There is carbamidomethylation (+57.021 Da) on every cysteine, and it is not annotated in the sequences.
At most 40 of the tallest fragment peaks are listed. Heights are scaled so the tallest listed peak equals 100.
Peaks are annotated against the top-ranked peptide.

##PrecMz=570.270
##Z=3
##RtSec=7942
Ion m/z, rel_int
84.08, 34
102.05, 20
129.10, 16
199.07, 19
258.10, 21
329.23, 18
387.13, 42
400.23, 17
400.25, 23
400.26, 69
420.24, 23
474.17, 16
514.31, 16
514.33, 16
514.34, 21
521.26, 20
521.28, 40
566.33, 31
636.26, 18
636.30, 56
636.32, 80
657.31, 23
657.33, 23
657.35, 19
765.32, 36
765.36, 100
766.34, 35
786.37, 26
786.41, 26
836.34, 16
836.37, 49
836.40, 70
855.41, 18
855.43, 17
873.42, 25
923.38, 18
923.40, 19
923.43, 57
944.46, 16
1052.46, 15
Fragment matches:
84.08	immonium K-NH3
102.05	immonium E
129.10	y1-H2O
258.10	PC internal
329.23	b3
387.13	PCE internal
400.26	b4
420.24	y3
474.17	PCES internal
521.28	y4
636.30	y5
657.33	b6
765.36	y6
786.37	b7
836.37	y7
855.41	b8-H2O
873.42	b8
923.40	y8
944.46	b9
1052.46	y9
Top candidate: KLSAPCESAEDTCIK
Confidence: 99%
PTMs: only the fixed ones | Chemical formula: C69H117N19O27S2 | Cleavages seen: 9 of 14 | Neutral mass: 1707.788 Da | Order not shown by the fragments: K1-S3, P5-C6, C13-K15

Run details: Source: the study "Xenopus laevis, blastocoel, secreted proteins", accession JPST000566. The sample was taken from Xenopus laevis. The digesting enzyme was trypsin.